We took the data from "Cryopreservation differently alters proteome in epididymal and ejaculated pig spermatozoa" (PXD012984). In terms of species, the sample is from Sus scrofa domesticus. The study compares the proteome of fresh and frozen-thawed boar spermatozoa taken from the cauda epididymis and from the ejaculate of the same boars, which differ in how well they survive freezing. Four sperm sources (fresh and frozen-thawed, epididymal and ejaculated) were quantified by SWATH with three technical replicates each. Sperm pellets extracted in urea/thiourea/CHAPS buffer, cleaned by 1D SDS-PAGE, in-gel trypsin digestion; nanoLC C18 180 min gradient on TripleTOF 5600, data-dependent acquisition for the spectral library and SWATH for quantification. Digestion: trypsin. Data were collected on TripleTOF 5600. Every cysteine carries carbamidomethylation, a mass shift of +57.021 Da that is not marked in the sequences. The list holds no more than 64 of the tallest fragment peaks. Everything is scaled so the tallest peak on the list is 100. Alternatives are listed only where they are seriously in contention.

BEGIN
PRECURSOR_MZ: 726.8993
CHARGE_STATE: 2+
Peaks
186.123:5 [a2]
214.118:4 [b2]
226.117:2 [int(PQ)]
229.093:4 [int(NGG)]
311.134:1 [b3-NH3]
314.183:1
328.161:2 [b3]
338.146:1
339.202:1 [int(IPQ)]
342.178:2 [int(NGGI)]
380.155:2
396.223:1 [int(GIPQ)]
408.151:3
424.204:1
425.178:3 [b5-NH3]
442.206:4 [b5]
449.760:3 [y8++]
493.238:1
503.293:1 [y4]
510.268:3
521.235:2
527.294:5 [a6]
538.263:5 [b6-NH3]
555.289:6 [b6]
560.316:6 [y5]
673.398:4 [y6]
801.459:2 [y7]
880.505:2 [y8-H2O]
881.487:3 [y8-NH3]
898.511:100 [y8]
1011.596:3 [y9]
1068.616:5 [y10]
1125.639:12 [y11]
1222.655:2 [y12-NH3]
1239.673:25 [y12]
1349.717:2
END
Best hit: NVNGGIPQLGSLQR
Estimated confidence: 99%
Theoretical neutral mass: 1451.7845 Da | Matched intensity: 93% | Precursor neutral mass: 1451.784 Da